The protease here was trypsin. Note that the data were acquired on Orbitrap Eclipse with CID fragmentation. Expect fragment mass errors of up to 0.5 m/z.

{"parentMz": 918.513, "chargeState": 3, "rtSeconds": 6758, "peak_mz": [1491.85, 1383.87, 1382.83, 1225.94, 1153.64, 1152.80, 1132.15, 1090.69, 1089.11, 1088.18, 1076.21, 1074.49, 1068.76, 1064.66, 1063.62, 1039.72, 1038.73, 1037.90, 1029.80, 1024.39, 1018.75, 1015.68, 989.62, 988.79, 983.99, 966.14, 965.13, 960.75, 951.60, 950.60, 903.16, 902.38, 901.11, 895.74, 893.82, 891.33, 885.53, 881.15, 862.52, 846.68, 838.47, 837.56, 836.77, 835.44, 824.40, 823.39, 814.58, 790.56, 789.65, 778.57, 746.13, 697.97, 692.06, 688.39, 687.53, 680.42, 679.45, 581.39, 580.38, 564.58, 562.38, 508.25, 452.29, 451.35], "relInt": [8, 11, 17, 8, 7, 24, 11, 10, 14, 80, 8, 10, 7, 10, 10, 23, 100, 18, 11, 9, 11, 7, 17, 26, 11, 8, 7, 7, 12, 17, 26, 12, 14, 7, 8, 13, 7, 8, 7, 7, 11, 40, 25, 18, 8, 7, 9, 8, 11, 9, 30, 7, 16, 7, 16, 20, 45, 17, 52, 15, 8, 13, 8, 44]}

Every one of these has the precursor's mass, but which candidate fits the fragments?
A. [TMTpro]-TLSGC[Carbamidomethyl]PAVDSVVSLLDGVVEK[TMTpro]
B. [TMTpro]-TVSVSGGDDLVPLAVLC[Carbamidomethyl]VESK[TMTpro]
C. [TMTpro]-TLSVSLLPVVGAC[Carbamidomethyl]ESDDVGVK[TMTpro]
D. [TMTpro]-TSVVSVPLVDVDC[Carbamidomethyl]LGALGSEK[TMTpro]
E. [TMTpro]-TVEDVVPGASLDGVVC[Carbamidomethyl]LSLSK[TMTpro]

A, sequence [TMTpro]-TLSGC[Carbamidomethyl]PAVDSVVSLLDGVVEK[TMTpro]. Matched ions (b and y): 11 for A, 5 for B, 6 for C, 6 for D and 1 for E.

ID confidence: confident
Fragment matches: y(2) 580.38, y(3) 679.45, y(1) 451.35, b(12)++ 746.13, b(17)++ 988.79, y(3) M+1 680.42, y(5) 835.44, y(2) M+1 581.39, y(6) 950.60, b(11)-H2O++ 687.53, y(6) M+1 951.60, b(15)++ or b(6)-H2O 902.38, b(13)++ 789.65, b(8) 1090.69, y(7) 1063.62, y(18)++ 1074.49, y(4) 778.57, y(16)++ 966.14, y(1) M+1 452.29, y(2)-H2O 562.38, b(5) 823.39